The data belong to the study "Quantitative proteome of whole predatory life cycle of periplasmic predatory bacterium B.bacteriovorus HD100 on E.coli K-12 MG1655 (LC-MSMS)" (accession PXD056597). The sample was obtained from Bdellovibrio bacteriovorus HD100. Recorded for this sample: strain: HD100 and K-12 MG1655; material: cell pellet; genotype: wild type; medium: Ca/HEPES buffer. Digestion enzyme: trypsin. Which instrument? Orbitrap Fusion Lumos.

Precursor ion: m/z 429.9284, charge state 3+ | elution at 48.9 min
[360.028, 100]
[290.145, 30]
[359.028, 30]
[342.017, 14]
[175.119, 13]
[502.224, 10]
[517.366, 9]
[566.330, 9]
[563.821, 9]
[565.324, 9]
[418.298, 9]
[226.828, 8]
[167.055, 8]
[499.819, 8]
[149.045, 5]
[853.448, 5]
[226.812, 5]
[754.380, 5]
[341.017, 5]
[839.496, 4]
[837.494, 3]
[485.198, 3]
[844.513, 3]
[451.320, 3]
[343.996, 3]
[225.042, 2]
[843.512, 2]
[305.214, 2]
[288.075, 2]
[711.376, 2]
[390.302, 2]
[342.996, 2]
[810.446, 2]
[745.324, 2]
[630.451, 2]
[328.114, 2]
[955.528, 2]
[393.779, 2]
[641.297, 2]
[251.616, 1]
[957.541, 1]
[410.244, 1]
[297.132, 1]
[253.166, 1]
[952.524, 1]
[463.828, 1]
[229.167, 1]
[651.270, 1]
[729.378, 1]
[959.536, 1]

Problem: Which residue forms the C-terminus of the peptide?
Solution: That is arginine (R).

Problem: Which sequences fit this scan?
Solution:
1. (+304.21)-LVIRPDDR, 99%

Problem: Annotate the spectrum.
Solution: {"y1": 175.119, "y2": 290.145, "y4": 502.224, "y4^2": 251.616, "b1": 418.298, "b2": 517.366, "b3": 630.451, "b4^2": 393.779, "b6^2": 499.819, "y4-17": 485.198, "y5-17": 641.297, "y6-17": 754.380, "y7-17": 853.448, "a1": 390.302, "internal-PDD": 328.114, "whole tag": 305.214}

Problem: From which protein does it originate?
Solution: Uncharacterized protein (Bd3026, Q6MIW9), residues 1995 to 2002.

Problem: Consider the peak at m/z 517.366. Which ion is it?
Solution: m/z 517.366 corresponds to b2, i.e. the first 2 residues (LV), charge 1+.

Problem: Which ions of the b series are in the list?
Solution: b1, b2, b3, b4 and b6.

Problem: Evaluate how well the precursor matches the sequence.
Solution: Theory gives m/z 429.9283; the error is then +0.2 ppm.